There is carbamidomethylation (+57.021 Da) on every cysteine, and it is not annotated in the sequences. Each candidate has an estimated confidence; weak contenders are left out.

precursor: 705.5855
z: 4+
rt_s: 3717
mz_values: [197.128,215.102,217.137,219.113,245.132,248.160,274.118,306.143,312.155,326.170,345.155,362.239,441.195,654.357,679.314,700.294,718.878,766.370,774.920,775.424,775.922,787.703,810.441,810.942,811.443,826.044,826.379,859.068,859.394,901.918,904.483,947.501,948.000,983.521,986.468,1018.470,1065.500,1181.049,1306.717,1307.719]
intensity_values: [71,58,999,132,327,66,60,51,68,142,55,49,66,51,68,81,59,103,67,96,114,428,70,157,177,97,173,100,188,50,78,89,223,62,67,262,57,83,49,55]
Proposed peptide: MIVDPVEPHGEM(+15.99)KFQWDLNAW(+31.99)TK
Confidence in the match: 15%
Runners-up: MIVDPVEPHGEM(+15.99)KFQW(+31.99)DLNAWTK [15%]
The doubt is over which residue is modified.
Measured neutral mass: 2818.313 Da
Peak assignments (first sequence):
ion	m/z
a2	217.137
y19^3	787.703
b2	245.132
y16^2	1018.470
y20^3 M+1	826.379
PVE internal	326.170
y21^3	859.068
y20^3	826.044
y19^2	1181.049
PV internal	197.128
y16^3	679.314
VDP internal	312.155
y16-64^2	986.468
DPVE internal	441.195
y2	248.160
VD internal	215.102
y8	1065.500

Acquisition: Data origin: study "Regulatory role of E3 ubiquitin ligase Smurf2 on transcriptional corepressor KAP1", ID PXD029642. Sample species: Homo sapiens. Digestion was done with trypsin. These are HCD spectra acquired on Q Exactive.